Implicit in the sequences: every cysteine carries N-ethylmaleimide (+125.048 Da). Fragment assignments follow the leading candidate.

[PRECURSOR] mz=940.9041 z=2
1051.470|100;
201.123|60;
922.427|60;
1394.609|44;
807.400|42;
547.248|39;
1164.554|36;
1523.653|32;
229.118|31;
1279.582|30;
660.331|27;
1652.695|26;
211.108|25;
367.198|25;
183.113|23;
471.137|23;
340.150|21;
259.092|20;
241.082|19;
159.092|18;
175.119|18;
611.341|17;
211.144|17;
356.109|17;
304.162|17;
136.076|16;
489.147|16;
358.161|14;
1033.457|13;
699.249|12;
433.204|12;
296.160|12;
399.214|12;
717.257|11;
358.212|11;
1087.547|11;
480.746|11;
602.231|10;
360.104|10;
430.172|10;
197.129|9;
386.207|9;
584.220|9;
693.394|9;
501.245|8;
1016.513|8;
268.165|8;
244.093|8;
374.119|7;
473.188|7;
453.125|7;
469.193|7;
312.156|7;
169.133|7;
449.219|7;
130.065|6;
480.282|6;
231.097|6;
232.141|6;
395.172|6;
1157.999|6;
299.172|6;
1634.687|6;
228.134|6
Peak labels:
  175.119 y1
  304.162 y2
  433.204 y3
  547.248 y4
  660.331 y5
  807.400 y6
  922.427 y7
  1051.470 y8
  1164.554 y9
  1279.582 y10
  1394.609 y11
  1523.653 y12
  1652.695 y13
  229.118 b2
  358.161 b3
  602.231 b5
  717.257 b6
  1033.457 y8-H2O
  1634.687 y13-H2O
  211.108 b2-H2O
  340.150 b3-H2O
  469.193 b4-H2O
  584.220 b5-H2O
  699.249 b6-H2O
  201.123 a2
  228.134 internal-LN
  231.097 internal-EE-CO
  241.082 internal-EE-H2O
  244.093 internal-NE
  259.092 internal-EE
  356.109 internal-EED-H2O
  360.104 internal-EDD
  374.119 internal-EED
  473.188 internal-VEED
  489.147 internal-EEDD
Match: EVEEDDIEDFLNEER (confidence 99%)
Calculated monoisotopic mass: 1879.7959 Da
Mass error: -1.2 ppm
Share of listed intensity explained: 72%
Cleavages seen: 13 of 14
Protein match: Suppressor of presenilin-2 (spr-2, Q18240)
Protein positions: 214-228
Protein's organism: Caenorhabditis elegans
Observed mass: 1879.794 Da
Peptide ends: one end was not made by the enzyme
Residues the ladder does not order: E1-V2

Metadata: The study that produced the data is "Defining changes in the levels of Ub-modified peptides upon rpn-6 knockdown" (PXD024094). Species sampled: Caenorhabditis elegans. The sample: material: whole worms; genotype: wild type; time: day 5 of adulthood; extract: diGly (K-ε-GG) peptide enrichment; treatment: vector RNAi (control). Protein cleavage by trypsin. Fragment spectra were generated by HCD and measured on Q Exactive HF.